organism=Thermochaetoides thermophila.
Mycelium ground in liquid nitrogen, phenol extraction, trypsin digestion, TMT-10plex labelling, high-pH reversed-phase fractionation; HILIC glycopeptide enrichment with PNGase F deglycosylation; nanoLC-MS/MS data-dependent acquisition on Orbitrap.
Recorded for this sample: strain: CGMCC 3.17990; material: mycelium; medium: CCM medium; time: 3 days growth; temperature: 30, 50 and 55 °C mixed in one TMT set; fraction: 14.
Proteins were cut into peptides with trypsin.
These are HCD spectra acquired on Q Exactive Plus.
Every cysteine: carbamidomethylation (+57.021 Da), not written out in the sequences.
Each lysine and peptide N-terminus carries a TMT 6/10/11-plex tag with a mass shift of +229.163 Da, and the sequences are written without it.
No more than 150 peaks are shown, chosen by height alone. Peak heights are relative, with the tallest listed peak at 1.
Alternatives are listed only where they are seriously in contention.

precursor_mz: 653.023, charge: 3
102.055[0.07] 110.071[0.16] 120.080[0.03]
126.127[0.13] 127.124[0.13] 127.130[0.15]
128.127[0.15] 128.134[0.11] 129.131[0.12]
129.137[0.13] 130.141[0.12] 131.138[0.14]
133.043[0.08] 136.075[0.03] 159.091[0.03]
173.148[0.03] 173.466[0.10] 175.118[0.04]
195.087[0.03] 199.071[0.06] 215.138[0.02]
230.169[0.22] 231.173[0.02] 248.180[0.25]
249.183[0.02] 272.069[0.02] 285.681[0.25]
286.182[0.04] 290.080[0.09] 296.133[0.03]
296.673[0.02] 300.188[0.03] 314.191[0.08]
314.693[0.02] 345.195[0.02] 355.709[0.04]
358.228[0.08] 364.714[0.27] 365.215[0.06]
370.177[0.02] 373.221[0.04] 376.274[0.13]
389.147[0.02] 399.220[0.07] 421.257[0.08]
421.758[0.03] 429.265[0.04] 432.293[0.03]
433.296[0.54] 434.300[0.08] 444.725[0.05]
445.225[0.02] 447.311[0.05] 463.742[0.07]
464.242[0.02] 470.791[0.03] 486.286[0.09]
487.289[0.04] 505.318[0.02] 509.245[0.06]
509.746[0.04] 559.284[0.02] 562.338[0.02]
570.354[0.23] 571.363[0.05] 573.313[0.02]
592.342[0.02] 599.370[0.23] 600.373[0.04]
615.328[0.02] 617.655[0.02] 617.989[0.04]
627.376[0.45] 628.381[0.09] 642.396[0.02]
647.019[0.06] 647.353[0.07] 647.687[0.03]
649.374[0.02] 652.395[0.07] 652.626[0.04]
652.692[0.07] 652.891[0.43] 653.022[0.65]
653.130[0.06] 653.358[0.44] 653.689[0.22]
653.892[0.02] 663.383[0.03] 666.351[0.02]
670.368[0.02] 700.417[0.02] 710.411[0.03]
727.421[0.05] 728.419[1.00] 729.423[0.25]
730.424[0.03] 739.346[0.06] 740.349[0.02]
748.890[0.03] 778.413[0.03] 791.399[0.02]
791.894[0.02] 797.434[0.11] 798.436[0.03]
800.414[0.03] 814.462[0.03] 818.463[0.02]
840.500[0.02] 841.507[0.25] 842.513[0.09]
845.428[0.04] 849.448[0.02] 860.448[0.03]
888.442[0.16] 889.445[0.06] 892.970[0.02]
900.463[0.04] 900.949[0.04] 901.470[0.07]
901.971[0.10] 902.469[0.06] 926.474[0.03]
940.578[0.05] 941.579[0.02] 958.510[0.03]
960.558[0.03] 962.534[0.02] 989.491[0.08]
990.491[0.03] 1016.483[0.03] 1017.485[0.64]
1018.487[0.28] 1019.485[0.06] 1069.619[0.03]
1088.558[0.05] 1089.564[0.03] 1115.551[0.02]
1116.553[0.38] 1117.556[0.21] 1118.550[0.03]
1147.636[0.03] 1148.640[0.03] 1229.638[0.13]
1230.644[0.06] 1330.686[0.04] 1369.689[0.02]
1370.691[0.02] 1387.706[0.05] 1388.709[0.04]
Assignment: QAGLECEVITGHGK (prob. 99%)
Modifications: only the fixed ones
Elemental formula: C78[13C]8H143N21[15N]2O26S
Bond coverage: 13 of 13
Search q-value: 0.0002
Protein match: Transglutaminase-like domain-containing protein (CTHT_0030220, G0S3Q2)
Residues: 441-454
Protein's organism: Chaetomium thermophilum
Residues whose order the peaks leave open: none
Labelled peaks:
mz,ion
728.42,b5
653.02,precursor+++
1017.49,b7
433.30,y2
627.38,y4
653.36,precursor+++ iso1
1116.55,b8
1018.49,b7 iso1
364.71,y5++
841.51,y6
729.42,b5 iso1
285.68,y3++
599.37,b4
570.35,y3
230.17,tag ion
653.69,precursor+++ iso2
1117.56,b8 iso1
888.44,b6
110.07,imm(H)
128.13,tag reporter
127.13,tag reporter
131.14,tag reporter
127.12,tag reporter
129.14,tag reporter
1229.64,b9
376.27,y1
126.13,tag reporter
130.14,tag reporter
129.13,tag reporter
128.13,tag reporter
486.29,b3
290.08,int(EC)
842.51,y6 iso1
628.38,y4 iso1
133.04,imm(C(cam))
434.30,y2 iso1
421.26,y6++
314.19,y4++
358.23,b1
989.49,a7
647.35,precursor-H2O+++ iso1
102.06,imm(E)
365.22,y5++ iso1
1230.64,b9 iso1
889.45,b6 iso1
1019.49,b7 iso2
647.02,precursor-H2O+++
1088.56,a8
940.58,y7
1387.71,b11
571.36,y3 iso1
429.27,b2
600.37,b4 iso1
1330.69,b10
286.18,y3++ iso1
355.71,y5-H2O++
1388.71,b11 iso1
487.29,b3 iso1
1118.55,b8 iso2
730.42,b5 iso2
195.09,int(GH)
800.41,y13++
421.76,y6++ iso1
1089.56,a8 iso1
990.49,a7 iso1
647.69,precursor-H2O+++ iso2
860.45,a6
470.79,y7++
296.13,int(TGH)
1069.62,y8
314.69,y4++ iso1
1369.69,b11-H2O
615.33,y9++
389.15,int(CEV)
791.40,b13++
215.14,int(IT)
1370.69,b11-H2O iso1
272.07,int(EC-H2O)
700.42,a5
941.58,y7 iso1
791.89,b13++ iso1
231.17,tag ion iso1